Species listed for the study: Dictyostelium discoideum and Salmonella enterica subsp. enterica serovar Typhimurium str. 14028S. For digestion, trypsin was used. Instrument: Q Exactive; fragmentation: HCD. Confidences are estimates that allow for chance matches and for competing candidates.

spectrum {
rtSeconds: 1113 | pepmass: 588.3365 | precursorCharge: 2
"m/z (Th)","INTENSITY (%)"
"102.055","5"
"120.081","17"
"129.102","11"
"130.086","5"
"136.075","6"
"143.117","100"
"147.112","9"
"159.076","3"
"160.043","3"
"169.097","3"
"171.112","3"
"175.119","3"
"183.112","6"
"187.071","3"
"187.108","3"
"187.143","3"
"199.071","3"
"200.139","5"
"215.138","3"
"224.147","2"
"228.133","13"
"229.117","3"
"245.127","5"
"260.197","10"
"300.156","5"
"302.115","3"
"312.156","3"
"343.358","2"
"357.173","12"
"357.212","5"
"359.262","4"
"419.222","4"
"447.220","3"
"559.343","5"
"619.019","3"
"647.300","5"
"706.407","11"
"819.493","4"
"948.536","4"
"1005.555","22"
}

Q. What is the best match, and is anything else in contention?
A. [+57.0215]-IGEIFAEVLK
How sure: very likely, 85%
Close rivals: -

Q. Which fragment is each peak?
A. Imm-E = 102.055, Imm-F = 120.081, y1-H2O = 129.102, y1-NH3 = 130.086, a1 = 143.117, y1 = 147.112, GE-CO internal = 159.076, b1 = 171.112, GE internal = 187.071, a2 = 200.139, b2 = 228.133, EV internal = 229.117, y2 = 260.197, GEI internal = 300.156, b3 = 357.173, y3 = 359.262, GEIF internal = 447.220, y5 = 559.343, y6 = 706.407, y7 = 819.493, y8 = 948.536, y9 = 1005.555

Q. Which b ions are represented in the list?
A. b1, b2 and b3.

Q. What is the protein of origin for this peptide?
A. Uncharacterized protein (DDB_G0290465, Q54G31, Dictyostelium discoideum), residues 476 to 485.

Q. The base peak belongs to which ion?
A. The annotation at m/z 143.117 is a1, which stands for the first residue (I), charge 1+, minus CO.

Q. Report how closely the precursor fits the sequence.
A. Theory gives m/z 588.3372; the error is then -1.1 ppm.